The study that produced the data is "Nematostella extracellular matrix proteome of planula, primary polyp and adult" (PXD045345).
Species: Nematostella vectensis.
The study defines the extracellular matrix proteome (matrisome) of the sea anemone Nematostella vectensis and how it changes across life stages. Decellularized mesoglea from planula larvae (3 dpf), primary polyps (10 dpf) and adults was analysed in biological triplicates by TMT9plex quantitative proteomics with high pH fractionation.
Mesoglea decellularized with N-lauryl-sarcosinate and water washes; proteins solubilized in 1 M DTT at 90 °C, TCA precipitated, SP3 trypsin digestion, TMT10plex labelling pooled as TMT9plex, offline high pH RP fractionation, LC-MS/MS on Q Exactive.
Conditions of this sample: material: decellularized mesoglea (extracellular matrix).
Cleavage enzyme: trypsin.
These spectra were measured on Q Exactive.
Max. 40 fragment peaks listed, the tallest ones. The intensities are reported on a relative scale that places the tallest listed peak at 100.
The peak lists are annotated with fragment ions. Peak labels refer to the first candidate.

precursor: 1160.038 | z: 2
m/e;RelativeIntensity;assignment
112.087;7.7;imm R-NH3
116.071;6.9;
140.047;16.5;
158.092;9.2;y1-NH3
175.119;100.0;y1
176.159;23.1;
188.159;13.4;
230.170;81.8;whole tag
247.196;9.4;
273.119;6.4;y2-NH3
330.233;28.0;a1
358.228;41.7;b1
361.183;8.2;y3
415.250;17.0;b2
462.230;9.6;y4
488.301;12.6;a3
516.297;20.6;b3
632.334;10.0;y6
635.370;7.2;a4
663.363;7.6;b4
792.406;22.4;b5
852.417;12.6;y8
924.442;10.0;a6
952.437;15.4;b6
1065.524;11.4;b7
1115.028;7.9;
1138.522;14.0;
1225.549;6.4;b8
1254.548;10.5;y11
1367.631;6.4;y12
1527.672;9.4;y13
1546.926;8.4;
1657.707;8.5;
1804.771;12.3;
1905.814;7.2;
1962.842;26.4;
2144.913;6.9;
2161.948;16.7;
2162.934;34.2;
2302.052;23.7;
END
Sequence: (+229.16)-QGTFEC(+57.02)IC(+57.02)NQGYGLTADR
Estimated confidence: very strong, 99%
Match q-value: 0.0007; Neutral mass: 2318.061 Da; Order not fixed by the main ion series: N9-Q10, G11-Y12, G13-L14, A16-D17